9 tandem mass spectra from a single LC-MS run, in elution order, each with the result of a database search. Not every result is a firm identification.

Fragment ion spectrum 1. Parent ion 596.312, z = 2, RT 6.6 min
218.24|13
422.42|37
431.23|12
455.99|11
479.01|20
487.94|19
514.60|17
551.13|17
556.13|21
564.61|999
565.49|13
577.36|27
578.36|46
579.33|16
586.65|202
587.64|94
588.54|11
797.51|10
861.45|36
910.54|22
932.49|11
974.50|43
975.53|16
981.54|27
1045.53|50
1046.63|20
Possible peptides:
  RM[+15.9949]GEQATALAK (fairly high)
Explained peaks: 218.24 [y2+]; 861.45 [b8+]; 974.50 [b9+]; 975.53 [b9+ isotope]; 1045.53 [b10+]; 1046.63 [b10+ isotope]

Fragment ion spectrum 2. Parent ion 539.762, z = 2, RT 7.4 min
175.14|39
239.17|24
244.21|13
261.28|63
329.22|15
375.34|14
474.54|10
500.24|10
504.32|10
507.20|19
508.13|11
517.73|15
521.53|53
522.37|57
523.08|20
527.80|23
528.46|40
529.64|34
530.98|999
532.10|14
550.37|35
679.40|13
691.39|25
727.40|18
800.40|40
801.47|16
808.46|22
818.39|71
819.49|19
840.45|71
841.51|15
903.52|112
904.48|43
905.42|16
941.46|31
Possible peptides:
  HTLSYTDNK (high)
Explained peaks: 239.17 [b2+]; 261.28 [y2+]; 530.98 [p-H2O++]; 800.40 [b7-H2O+]; 801.47 [b7-H2O+ isotope]; 818.39 [b7+]; 819.49 [b7+ isotope]; 840.45 [y7+]; 841.51 [y7+ isotope]; 941.46 [y8+]

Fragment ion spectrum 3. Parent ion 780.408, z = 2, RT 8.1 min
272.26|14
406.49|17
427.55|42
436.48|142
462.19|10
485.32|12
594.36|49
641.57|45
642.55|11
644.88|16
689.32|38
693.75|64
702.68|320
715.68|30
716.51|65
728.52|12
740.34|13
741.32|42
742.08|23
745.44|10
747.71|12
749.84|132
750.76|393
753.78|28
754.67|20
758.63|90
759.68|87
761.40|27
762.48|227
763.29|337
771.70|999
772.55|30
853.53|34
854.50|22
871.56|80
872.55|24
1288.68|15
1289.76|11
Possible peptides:
  VQQFADTEGRRPR (fairly high)
Explained peaks: 272.26 [y2+]; 436.48 [y7++]; 485.32 [b4-H2O+]; 641.57 [y5+]; 642.55 [y5+ isotope]; 689.32 [b6+]; 762.48 [a7+]; 771.70 [p-H2O++]; 853.53 [y7-H2O+]; 871.56 [y7+]; 872.55 [y7+ isotope]; 1288.68 [b11+]; 1289.76 [b11+ isotope]

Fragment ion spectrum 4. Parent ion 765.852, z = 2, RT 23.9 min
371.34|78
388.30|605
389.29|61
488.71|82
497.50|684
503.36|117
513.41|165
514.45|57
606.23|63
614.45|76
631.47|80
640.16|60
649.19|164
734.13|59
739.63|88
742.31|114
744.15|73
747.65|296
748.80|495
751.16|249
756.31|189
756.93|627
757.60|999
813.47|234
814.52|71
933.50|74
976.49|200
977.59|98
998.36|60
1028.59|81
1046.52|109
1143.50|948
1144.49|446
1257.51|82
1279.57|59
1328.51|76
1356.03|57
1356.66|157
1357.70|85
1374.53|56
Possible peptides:
  SFSSEYGNRDNVR (high)
Explained peaks: 371.34 [y3-NH3+]; 388.30 [y3+]; 389.29 [y3+ isotope]; 497.50 [y8++]; 503.36 [y4+]; 649.19 [y11++]; 756.93 [p-H2O++]; 813.47 [y7-NH3+]; 814.52 [y7-NH3+ isotope]; 976.49 [y8-NH3+]; 977.59 [y8-NH3+ isotope]; 1028.59 [b9+]; 1143.50 [b10+]; 1144.49 [b10+ isotope]; 1257.51 [b11+]; 1279.57 [y11-NH3+]; 1356.66 [b12+]; 1357.70 [b12+ isotope]

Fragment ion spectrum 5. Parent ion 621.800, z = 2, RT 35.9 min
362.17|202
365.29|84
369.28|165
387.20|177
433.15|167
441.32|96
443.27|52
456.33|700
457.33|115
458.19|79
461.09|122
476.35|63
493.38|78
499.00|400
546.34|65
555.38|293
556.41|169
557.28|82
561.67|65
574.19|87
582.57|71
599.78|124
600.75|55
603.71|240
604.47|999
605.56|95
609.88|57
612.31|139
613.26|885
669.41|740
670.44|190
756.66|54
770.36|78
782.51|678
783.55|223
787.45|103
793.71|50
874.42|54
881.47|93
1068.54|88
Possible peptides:
  MDDVLNVSGHR (high)
Explained peaks: 362.17 [b3+]; 369.28 [y3+]; 433.15 [a4+]; 441.32 [y8++]; 443.27 [b4-H2O+]; 456.33 [y4+]; 457.33 [y4+ isotope]; 461.09 [b4+]; 499.00 [y9++]; 546.34 [a5+]; 555.38 [y5+]; 574.19 [b5+]; 613.26 [p-H2O++]; 669.41 [y6+]; 670.44 [y6+ isotope]; 770.36 [b7-NH3+]; 782.51 [y7+]; 783.55 [y7+ isotope]; 787.45 [b7+]; 874.42 [b8+]; 881.47 [y8+]; 1068.54 [b10+]

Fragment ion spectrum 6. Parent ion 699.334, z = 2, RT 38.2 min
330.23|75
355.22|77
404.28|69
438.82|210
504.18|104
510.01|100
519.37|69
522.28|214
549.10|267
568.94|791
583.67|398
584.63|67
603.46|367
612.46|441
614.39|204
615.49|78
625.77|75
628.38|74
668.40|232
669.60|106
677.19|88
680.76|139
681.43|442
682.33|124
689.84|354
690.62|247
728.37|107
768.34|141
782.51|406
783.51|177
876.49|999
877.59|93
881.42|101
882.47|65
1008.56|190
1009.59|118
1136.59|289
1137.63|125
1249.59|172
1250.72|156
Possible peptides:
  SSSPYPPYDVGTK (high)
Explained peaks: 404.28 [y4+]; 438.82 [y8++]; 504.18 [b5-H2O+]; 519.37 [y5+]; 522.28 [b5+]; 568.94 [y10++]; 603.46 [y11-H2O++]; 612.46 [y11++]; 689.84 [p-H2O++]; 876.49 [y8+]; 877.59 [y8+ isotope]; 1136.59 [y10+]; 1137.63 [y10+ isotope]

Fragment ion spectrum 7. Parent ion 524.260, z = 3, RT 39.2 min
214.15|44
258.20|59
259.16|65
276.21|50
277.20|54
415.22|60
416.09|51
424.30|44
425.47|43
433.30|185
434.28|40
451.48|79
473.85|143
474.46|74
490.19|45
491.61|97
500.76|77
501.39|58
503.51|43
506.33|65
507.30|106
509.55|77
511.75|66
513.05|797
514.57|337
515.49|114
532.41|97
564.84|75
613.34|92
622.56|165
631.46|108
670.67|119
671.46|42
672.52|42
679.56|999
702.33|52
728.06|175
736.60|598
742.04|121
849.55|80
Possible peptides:
  VNNDQVAFEELHR (high)
Explained peaks: 214.15 [b2+]; 451.48 [y7++]; 491.61 [y12+++ or y8-H2O++]; 613.34 [y10-H2O++]; 622.56 [y10++]; 679.56 [y11++]; 736.60 [y12++]

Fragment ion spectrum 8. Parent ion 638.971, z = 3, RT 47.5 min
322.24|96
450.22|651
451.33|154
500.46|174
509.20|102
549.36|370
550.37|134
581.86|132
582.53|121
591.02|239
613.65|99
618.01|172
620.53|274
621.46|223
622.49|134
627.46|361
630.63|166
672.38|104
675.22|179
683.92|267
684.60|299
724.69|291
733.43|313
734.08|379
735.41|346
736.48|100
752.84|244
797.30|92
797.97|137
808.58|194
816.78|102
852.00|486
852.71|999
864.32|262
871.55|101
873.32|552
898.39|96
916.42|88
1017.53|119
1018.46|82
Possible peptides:
  GIEDKEPFTYDAVQM[+15.9949]R (high)
Explained peaks: 322.24 [y2+]; 450.22 [y3+]; 451.33 [y3+ isotope]; 500.46 [y8++ or b9-H2O++]; 509.20 [b9++]; 549.36 [y4+]; 550.37 [y4+ isotope]; 581.86 [b10-H2O++]; 591.02 [b10++]; 620.53 [y5+]; 672.38 [b6+]; 683.92 [b12++]; 733.43 [b13++]; 735.41 [y6+]; 736.48 [y6+ isotope]; 797.30 [b14++]; 808.58 [y13++]; 873.32 [y14++]; 898.39 [y7+]; 916.42 [b8+]; 1017.53 [b9+]; 1018.46 [b9+ isotope]

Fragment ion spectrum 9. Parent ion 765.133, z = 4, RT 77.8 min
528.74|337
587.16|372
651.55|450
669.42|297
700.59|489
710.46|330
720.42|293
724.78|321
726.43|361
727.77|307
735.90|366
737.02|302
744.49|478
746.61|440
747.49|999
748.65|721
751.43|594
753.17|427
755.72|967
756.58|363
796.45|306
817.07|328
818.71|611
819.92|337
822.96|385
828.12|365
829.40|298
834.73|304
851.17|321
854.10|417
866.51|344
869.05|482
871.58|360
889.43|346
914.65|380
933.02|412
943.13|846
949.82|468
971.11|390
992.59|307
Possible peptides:
  AYNM[+15.9949]QEYSAVGAVIEEDLSEAELIIGVK (low)
Explained peaks: 753.17 [b6+]; 829.40 [y15++]; 914.65 [y17++]; 943.13 [y18++]; 992.59 [y19++]

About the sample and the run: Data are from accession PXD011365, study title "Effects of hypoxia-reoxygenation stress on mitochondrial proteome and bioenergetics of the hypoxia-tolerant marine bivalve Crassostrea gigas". Derived from Magallana gigas. Sample conditions: material: gill mitochondria. The sample was digested using trypsin. The experiment used CID for fragmentation. Fragment tolerance: 0.5 m/z.